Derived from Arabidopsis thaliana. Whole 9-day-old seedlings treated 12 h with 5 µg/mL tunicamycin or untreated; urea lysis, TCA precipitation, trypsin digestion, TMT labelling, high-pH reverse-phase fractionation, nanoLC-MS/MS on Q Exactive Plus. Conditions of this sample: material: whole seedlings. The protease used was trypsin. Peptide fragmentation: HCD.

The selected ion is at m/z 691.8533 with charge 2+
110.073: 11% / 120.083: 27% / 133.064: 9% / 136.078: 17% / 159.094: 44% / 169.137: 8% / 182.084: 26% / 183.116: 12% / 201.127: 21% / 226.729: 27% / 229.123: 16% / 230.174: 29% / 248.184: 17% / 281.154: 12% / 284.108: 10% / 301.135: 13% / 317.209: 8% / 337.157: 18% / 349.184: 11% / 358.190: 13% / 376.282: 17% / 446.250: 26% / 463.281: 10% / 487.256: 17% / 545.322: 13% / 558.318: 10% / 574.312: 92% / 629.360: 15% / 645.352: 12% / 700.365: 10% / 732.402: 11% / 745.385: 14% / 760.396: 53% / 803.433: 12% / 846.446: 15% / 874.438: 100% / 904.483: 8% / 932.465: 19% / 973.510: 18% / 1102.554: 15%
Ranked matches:
#1 [TMT6plex]-SEQWNVEVY, almost certain
Theoretical neutral mass: 1381.6717 Da; Precursor mass error: +14.7 ppm; Share of listed intensity explained: 62%; Observed mass: 1381.692 Da; Order not fixed by the main ion series: none
Annotated peaks:
182.084 y(1)
281.154 y(2)
317.209 b(1)
446.250 b(2)
574.312 b(3)
760.396 b(4)
874.438 b(5)
973.510 b(6)
1102.554 b(7)
732.402 a(4)
846.446 a(5)
201.127 internal-VE-CO
229.123 internal-VE
301.135 internal-WN
136.078 immonium Y
159.094 immonium W
230.174 cleaved tag